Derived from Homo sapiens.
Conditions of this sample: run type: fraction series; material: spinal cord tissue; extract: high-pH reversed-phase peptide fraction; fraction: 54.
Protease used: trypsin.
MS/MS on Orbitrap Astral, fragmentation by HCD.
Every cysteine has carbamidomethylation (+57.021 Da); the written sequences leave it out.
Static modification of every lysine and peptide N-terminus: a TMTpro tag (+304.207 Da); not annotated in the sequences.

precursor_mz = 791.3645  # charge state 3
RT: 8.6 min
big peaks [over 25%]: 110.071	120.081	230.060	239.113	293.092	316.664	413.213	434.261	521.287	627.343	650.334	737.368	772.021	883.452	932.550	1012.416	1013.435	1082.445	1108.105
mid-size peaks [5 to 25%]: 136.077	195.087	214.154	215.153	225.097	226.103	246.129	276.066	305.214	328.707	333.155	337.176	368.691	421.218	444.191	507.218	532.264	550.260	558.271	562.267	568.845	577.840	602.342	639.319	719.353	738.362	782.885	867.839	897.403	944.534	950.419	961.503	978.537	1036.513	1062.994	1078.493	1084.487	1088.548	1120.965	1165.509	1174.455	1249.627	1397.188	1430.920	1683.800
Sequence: ESESCDCLQGFQLTHSLG
Probability correct: 80%
Measured neutral mass: 2371.072 Da
Peak assignments: [(110.071, "immonium H"), (120.081, "immonium F"), (305.214, "tag ion"), (333.155, "internal QGF"), (413.213, "y4"), (434.261, "b1"), (521.287, "b2"), (627.343, "y6"), (650.334, "b3"), (719.353, "b4-18"), (737.368, "b4"), (738.362, "y13(2+)"), (897.403, "b5"), (1012.416, "b6")]